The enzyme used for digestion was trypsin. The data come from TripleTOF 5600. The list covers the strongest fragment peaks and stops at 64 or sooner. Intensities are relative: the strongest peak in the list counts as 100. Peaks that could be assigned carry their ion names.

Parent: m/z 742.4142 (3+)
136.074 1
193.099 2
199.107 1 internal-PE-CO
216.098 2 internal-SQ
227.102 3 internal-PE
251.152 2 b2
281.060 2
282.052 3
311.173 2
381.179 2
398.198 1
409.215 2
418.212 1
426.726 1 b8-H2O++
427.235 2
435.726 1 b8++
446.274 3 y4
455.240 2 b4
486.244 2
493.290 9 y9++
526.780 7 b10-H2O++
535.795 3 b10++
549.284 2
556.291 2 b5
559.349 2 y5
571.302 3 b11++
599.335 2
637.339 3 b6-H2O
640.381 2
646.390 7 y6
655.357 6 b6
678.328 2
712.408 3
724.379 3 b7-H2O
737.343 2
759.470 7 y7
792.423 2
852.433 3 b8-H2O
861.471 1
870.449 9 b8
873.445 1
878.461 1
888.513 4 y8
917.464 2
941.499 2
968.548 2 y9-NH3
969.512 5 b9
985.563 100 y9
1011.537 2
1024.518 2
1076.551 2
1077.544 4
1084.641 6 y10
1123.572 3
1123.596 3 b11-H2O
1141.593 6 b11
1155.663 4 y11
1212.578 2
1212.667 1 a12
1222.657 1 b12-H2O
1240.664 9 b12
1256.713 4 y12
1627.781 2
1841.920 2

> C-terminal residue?
R = arginine.

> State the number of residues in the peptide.
The peptide is 21 residues long.

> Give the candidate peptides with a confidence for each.
LHGFTVSQVTAVPELSLTAVR (confidence 0.99)

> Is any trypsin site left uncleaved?
None were missed.